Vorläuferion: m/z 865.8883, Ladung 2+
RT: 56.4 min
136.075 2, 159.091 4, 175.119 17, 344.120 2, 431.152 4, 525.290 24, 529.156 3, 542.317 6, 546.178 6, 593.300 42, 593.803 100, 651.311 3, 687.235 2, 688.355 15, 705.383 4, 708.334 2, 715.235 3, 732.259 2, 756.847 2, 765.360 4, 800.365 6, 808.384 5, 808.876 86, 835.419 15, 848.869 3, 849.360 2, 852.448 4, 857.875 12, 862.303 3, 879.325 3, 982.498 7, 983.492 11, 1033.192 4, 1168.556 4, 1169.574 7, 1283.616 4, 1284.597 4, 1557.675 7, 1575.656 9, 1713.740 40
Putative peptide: DSNNDWFFYPNRR
Confidence in the match: 99%
Calculated mass: 1729.7597 Da | Precursor error: +1.3 ppm | Explained intensity: 35% | Bonds covered: 7 of 12 | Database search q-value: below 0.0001 | Species: Sordaria macrospora
Fragment annotation: 136.075 Y immonium; 159.091 W immonium; 175.119 y1; 344.120 internal NND; 431.152 b4; 525.290 y4-NH3; 529.156 b5-NH3; 542.317 y4; 546.178 b5; 593.300 y8++; 688.355 y5-NH3; 705.383 y5; 715.235 b6-NH3; 732.259 b6; 835.419 y6-NH3; 852.448 y6; 862.303 b7-NH3; 879.325 b7; 982.498 y7-NH3

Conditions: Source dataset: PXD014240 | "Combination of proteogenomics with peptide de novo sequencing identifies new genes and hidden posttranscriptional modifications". Derived from Sordaria macrospora. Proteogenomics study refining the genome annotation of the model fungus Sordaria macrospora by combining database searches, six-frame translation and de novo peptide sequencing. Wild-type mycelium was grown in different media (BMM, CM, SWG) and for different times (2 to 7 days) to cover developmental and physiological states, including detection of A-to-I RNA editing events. Conditions of this sample: strain: R19027 (wild type); genotype: wild type; genome: PRJNA391581; material: mycelium; time: 7 days; medium: BMM liquid medium; method: trypsin digestion, pH 8. Proteolysis: trypsin.